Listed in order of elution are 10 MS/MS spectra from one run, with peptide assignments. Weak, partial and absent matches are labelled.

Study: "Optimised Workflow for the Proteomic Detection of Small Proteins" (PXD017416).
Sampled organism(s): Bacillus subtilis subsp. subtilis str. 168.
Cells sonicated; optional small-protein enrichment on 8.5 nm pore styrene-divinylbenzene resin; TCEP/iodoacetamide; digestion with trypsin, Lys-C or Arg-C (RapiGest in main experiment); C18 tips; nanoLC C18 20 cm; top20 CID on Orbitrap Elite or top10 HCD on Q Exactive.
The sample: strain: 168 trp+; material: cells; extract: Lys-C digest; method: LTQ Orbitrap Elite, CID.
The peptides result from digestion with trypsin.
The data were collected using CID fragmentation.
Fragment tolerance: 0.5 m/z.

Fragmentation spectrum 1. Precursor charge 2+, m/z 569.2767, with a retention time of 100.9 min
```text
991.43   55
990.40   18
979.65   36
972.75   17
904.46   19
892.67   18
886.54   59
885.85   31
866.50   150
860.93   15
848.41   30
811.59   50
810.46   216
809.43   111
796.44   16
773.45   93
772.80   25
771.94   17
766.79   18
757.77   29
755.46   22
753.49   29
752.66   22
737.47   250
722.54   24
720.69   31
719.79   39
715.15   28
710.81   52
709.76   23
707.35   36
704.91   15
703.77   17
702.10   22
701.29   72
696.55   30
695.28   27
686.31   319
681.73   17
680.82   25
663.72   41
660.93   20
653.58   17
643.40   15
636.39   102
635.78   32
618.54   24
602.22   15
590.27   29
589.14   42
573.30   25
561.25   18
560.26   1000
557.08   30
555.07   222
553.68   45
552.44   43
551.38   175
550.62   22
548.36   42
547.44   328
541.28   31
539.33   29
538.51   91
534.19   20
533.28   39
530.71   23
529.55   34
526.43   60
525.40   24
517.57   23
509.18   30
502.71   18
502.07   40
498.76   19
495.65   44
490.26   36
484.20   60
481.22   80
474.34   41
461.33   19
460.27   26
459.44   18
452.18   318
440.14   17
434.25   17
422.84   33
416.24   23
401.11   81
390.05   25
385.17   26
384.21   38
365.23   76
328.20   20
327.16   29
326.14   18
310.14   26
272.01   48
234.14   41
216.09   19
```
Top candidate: [+43.0058]-DIETALSMSK, fairly high, 90%
Mods: carbamylation on the N-terminus
Formula: C46H80N12O19S
Precursor error: +0.4 ppm
Explained intensity: 50%
Order taken from the database: none
Ion assignments:
y2 234.14
b2 272.01
y3 365.23
b3 401.11
y4 452.18
y9-H2O++ 481.22
b4-H2O 484.20
b5-H2O 555.07
precursor-H2O++ 560.26
b5 573.30
y6 636.39
b6 686.31
y7 737.47
b7-H2O 755.46
b7 773.45
y8-H2O 848.41
y8 866.50
y9 979.65
b9 991.43

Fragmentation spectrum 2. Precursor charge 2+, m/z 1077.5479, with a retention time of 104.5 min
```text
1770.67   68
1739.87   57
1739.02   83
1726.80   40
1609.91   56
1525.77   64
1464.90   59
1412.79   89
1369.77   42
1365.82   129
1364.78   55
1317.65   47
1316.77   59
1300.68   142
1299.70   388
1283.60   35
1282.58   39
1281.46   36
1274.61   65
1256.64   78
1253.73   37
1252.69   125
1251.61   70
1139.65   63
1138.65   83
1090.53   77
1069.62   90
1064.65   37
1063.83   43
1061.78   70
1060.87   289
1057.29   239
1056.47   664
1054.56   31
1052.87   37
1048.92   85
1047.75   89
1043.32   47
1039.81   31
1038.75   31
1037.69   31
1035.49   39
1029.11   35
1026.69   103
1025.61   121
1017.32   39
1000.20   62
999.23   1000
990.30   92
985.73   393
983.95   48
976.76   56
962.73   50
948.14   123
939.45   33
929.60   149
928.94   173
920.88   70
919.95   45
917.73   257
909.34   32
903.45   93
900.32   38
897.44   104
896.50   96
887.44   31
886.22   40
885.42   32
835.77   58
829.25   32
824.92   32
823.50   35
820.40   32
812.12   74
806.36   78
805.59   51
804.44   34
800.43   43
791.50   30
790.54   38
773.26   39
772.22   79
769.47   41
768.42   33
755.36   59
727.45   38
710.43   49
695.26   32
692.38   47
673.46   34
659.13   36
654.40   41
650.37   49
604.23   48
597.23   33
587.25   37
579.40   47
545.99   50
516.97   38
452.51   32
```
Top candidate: [+43.0058]-DYPNASVILLEQNYRSTK, very low, 25%; another sequence or form, medium, 75%
Ion assignments:
b5-NH3 587.25
b5 604.23
y5 654.40
y6 768.42
b7 790.54
b8-H2O 885.42
y7 896.50
b8 903.45
y8 1025.61
y9 1138.65
y9 isotope 1139.65
y10 1251.61
y11 1364.78
b12-NH3 1369.77

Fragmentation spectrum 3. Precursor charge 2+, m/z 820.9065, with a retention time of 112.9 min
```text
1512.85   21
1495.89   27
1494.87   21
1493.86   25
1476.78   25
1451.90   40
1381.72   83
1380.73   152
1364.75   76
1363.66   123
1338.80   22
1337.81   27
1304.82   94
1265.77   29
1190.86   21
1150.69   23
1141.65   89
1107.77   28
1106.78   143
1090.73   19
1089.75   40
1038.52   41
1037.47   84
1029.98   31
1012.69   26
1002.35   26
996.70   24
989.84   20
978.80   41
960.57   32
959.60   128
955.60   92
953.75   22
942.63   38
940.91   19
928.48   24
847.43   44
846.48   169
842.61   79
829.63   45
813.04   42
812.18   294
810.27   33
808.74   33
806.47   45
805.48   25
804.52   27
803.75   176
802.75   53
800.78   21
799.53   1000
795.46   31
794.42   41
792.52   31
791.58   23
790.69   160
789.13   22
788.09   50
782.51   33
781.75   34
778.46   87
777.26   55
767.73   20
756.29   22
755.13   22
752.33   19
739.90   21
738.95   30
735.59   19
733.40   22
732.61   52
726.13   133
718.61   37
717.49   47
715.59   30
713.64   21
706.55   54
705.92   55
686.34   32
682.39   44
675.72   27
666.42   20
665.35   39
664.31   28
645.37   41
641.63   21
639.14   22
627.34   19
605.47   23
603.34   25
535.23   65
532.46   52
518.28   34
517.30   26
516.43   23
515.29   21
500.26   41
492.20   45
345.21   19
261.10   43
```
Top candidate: [+43.0058]-FTNEFINSIRDNK, medium, 75%; another sequence or form, very low, 25%
Ion assignments:
y4-NH3 515.29
b4-H2O 517.30
b4-NH3 518.28
y4 532.46
b4 535.23
y5 645.37
b5-H2O 664.31
b5-NH3 665.35
b5-NH3 isotope 666.42
b5 682.39
y12++ 726.13
b6-NH3 778.46
b6 795.46
precursor-H2O++ 812.18
y7 846.48
y7 isotope 847.43
y8-NH3 942.63
y8 959.60
y8 isotope 960.57
y9 1106.78
y9 isotope 1107.77
b10 1265.77
b11-NH3 1363.66
b11-NH3 isotope 1364.75
b11 1380.73
b11 isotope 1381.72
b12-H2O 1476.78

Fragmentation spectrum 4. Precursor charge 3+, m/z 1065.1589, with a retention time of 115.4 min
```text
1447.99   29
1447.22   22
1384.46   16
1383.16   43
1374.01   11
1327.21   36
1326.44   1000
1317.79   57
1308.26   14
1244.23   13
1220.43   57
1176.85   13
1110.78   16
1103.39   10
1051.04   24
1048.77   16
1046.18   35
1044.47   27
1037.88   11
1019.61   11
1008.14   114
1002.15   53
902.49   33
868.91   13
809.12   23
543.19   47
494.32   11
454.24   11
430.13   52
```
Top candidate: [+43.0058]-EQELPDSNFSTVTSPNPEEHAAFEYAIK, low, 40%; another sequence or form, low, 60%
Ion assignments:
b3 430.13
y4 494.32
b4 543.19
y16++ 902.49
y27+++ or b18++ 1008.14
y19++ 1046.18
y22++ 1220.43
y24++ 1326.44
y26++ 1447.22

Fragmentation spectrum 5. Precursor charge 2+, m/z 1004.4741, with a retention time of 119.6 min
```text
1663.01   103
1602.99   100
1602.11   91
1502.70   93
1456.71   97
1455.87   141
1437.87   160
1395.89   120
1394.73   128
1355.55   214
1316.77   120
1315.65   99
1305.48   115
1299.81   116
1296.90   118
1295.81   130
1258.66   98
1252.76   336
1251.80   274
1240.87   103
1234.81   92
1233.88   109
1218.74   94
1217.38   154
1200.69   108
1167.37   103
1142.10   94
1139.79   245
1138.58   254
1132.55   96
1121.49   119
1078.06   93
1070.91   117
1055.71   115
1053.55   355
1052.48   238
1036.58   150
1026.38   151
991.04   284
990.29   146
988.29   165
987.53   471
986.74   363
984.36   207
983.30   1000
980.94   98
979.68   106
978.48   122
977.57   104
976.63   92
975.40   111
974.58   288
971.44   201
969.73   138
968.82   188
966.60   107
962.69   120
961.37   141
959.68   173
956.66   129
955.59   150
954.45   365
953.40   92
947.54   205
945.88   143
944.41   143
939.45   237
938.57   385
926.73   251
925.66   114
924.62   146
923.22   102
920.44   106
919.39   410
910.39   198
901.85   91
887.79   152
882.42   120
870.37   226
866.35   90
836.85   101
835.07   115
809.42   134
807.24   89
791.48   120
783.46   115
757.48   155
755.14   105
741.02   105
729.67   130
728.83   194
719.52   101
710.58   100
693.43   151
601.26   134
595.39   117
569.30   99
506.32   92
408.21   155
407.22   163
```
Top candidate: [+43.0058]-QEGNEGVLTVEVDAETFK, fairly high, 90%
Mods: carbamylation on the N-terminus
Formula: C85H134N22O34
Precursor error: -4.8 ppm
Explained intensity: 22%
Order taken from the database: E2-E5, G6-V7, V12-D13, A14-K18
Ion assignments:
y4-H2O 506.32
y5 595.39
b5 601.26
y7 809.42
b8 870.37
y17++ 919.39
y8 938.57
y8 isotope 939.45
b9-H2O 953.40
b9-NH3 954.45
b9-NH3 isotope 955.59
b9 971.44
b10-H2O 1052.48
b10-NH3 1053.55
y10 1138.58
y11 1251.80

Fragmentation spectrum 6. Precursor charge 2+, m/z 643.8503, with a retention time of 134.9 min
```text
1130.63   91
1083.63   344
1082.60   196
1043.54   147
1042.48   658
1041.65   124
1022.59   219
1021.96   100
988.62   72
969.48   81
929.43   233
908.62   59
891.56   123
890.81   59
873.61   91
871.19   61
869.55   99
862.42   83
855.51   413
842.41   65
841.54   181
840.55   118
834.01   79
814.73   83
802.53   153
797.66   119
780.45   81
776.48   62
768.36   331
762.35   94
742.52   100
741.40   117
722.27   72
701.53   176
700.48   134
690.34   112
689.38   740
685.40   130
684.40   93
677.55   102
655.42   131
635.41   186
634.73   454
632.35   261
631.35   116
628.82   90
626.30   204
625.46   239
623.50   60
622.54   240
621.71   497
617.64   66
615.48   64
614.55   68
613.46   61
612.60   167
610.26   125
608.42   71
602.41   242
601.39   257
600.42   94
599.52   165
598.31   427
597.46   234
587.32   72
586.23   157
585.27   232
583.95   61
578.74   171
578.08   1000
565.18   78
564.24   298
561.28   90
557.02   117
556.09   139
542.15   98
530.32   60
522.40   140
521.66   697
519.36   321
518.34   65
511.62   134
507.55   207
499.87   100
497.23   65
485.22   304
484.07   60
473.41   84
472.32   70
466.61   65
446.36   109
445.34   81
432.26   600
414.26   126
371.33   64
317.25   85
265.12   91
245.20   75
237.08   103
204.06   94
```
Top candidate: [+43.0058]-IAADALGLSDIGK, fairly high, 90%
Mods: carbamylation on the N-terminus
Formula: C55H95N15O20
Precursor error: -1.3 ppm
Explained intensity: 30%
Order taken from the database: G12-K13
Ion assignments:
y2 204.06
y3 317.25
b4 or y4-H2O 414.26
y4 432.26
b5 485.22
y5 519.36
y11++ 530.32
b6 598.31
y6 632.35
precursor-H2O++ 634.73
b7 655.42
y7 689.38
y7 isotope 690.34
b8 768.36
y8 802.53
b9 855.51
y9 873.61
y10 988.62
b11 1083.63
y12 1130.63

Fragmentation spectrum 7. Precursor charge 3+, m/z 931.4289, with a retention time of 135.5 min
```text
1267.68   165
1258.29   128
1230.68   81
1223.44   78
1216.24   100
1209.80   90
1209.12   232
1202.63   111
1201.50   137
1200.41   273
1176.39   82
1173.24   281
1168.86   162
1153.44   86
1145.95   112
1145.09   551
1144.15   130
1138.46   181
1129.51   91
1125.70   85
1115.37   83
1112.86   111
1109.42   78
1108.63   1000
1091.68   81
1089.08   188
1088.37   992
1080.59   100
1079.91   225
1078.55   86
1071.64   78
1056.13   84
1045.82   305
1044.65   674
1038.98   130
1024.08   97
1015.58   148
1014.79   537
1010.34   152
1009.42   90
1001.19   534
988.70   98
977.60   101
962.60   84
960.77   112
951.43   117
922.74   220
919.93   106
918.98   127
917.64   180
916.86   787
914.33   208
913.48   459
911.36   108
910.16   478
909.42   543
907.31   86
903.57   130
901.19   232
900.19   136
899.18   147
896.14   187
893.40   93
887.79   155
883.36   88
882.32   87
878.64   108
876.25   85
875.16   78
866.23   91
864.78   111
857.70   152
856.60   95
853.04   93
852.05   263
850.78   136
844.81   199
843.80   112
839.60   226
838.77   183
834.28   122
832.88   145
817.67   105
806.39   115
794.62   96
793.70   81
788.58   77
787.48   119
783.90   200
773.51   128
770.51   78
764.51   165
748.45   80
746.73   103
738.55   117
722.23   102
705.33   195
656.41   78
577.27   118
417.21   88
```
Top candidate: [+43.0058]-SMWEGASSEAFADQYEQLKPSFIK, very low, 35%; another sequence or form, medium, 65%
Ion assignments:
b4 577.27
b6 705.33
y12++ 748.45
y13++ 783.90
y14++ 857.70
b16++ 916.86
y8 960.77
y17++ 1001.19
y18++ 1044.65
y20++ 1108.63
y21++ 1173.24

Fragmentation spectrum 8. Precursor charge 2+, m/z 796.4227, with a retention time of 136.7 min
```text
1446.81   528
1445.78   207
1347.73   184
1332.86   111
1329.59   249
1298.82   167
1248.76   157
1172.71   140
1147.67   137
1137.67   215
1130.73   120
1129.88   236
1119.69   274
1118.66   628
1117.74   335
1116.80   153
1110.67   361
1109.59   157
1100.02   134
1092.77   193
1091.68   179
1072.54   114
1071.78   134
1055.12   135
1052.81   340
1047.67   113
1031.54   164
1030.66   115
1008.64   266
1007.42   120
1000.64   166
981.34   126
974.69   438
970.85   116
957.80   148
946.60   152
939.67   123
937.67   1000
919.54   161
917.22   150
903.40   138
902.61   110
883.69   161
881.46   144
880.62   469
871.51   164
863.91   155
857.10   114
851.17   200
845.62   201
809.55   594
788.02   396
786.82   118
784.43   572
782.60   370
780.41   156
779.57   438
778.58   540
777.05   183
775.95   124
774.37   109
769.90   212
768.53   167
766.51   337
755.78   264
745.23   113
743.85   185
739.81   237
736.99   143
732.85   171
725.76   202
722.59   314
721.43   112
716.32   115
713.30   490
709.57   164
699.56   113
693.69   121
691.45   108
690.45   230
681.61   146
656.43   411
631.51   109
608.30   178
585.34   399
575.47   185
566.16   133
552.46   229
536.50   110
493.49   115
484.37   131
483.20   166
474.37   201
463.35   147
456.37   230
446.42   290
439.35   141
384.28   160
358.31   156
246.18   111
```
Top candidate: [+43.0058]-VQLVGDDLFVTNTK, fairly high, 85%; another sequence or form, very low, 15%
Mods: carbamylation on the N-terminus
Formula: C70H114N18O24
Precursor error: +3.5 ppm
Explained intensity: 12%
Order taken from the database: V1-L3, D7-L8, T11-T13
Ion assignments:
b3 384.28
y4 463.35
b4 483.20
y6 709.57
y8-H2O 919.54
y8 937.67
b9 1030.66
y9 1052.81
y10 1109.59
b13 1445.78

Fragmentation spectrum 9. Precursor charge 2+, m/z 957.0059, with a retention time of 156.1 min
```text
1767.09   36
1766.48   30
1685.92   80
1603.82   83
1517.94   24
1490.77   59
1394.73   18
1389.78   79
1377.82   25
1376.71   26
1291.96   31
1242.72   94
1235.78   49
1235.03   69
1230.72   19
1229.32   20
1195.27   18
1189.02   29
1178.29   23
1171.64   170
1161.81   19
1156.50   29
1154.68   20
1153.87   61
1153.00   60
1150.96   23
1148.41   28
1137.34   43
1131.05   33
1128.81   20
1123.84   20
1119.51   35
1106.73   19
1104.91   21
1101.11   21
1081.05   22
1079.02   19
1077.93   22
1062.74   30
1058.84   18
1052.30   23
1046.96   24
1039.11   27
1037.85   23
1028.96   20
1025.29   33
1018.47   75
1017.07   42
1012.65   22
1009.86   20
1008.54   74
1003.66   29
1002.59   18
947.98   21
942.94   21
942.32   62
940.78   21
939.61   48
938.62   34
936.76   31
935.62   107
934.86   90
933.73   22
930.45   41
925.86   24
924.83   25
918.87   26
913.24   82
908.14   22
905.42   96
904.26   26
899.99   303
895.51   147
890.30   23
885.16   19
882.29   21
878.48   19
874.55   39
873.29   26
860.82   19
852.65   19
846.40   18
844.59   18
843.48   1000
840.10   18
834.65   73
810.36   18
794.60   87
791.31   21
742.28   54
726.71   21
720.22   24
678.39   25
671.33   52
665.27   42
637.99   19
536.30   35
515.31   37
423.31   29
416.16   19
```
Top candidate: [+43.0058]-ALPAQFAYITEELLYK, fairly high, 90%
Mods: carbamylation on the N-terminus
Formula: C91H137N19O26
Precursor error: -0.5 ppm
Explained intensity: 51%
Order taken from the database: P3-A4, Y15-K16
Ion assignments:
y3 423.31
y4 536.30
y5 665.27
b6 671.33
y6 794.60
y14++ 843.48
y7 895.51
y15++ 899.99
b8 905.42
precursor-H2O++ 947.98
y8 1008.54
b9 1018.47
b10 1119.51
y9 1171.64
y10 1242.72
y11 1389.78
b13 1490.77
y12 1517.94
b14 1603.82
y14 1685.92

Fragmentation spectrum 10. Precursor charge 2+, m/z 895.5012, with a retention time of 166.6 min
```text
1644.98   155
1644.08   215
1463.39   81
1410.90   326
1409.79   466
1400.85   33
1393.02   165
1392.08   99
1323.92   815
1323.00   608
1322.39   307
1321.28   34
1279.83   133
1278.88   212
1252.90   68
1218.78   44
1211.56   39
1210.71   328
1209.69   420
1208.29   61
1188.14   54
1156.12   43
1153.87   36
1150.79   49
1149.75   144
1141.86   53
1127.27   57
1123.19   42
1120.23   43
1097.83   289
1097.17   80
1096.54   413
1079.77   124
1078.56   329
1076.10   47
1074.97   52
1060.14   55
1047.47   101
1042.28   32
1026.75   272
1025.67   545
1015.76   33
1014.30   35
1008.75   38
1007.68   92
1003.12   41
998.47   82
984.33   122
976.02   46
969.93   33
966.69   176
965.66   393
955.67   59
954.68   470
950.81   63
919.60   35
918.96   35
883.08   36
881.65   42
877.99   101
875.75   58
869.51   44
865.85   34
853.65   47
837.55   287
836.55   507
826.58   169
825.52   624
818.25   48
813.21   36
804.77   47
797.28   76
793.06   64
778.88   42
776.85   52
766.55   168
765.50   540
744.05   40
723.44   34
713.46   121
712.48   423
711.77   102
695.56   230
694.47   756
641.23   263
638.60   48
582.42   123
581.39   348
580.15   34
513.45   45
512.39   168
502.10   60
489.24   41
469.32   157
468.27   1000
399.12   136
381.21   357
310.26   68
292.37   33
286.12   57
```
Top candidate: [+43.0058]-EIIIEAIEAALISAYK, fairly high, 90%
Mods: carbamylation on the N-terminus
Formula: C82H136N18O26
Precursor error: +0.3 ppm
Explained intensity: 74%
Order taken from the database: E1-I2
Ion assignments:
b2 286.12
y2 310.26
y3 381.21
b3 399.12
y4 468.27
y4 isotope 469.32
b4 512.39
b4 isotope 513.45
y5 581.39
y5 isotope 582.42
b5 641.23
y6 694.47
y6 isotope 695.56
b6 712.48
b6 isotope 713.46
y7 765.50
y7 isotope 766.55
b7 825.52
b7 isotope 826.58
y8 836.55
y8 isotope 837.55
b8 954.68
b8 isotope 955.67
y9 965.66
y9 isotope 966.69
b9-H2O 1007.68
b9-H2O isotope 1008.75
b9 1025.67
b9 isotope 1026.75
y10 1078.56
b10 1096.54
y11 1149.75
y11 isotope 1150.79
b11 1209.69
b11 isotope 1210.71
y12 1278.88
y12 isotope 1279.83
b12 1323.00
y13 or b13-H2O 1392.08
b13 1409.79
b13 isotope 1410.90
b15 1644.08
b15 isotope 1644.98